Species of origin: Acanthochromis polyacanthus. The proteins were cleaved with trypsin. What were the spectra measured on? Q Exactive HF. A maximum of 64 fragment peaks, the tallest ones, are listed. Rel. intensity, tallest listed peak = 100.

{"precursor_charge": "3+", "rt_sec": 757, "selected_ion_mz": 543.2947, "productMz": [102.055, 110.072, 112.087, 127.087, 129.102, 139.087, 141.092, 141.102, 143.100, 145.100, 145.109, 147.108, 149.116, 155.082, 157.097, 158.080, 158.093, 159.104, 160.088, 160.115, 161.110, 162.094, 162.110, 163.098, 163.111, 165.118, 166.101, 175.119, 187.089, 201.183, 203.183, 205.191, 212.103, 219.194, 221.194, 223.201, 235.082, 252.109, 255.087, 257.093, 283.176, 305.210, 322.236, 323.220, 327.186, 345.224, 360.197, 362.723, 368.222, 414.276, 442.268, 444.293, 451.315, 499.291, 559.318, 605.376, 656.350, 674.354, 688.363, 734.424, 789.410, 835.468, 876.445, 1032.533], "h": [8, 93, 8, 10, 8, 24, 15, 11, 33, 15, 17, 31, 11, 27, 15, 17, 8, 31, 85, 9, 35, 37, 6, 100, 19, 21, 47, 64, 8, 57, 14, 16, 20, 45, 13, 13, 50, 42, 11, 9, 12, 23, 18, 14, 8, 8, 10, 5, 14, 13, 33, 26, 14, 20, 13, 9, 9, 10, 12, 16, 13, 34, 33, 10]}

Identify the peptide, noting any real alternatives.
(+304.21)-HGPGVSTEDVAVR, 99%

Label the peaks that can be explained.
175.119 y1; 345.224 y3; 444.293 y4; 559.318 y5; 688.363 y6; 789.410 y7; 876.445 y8; 1032.533 y10; 442.268 b1; 499.291 b2; 327.186 b4++; 158.093 y1-NH3; 734.424 b5-H2O; 414.276 a1; 212.103 GPG internal; 102.055 immonium E; 110.072 immonium H; 112.087 immonium R-NH3; 305.210 tag ion

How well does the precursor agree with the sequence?
Using the theoretical m/z of 543.2950, one obtains an error of -0.6 ppm.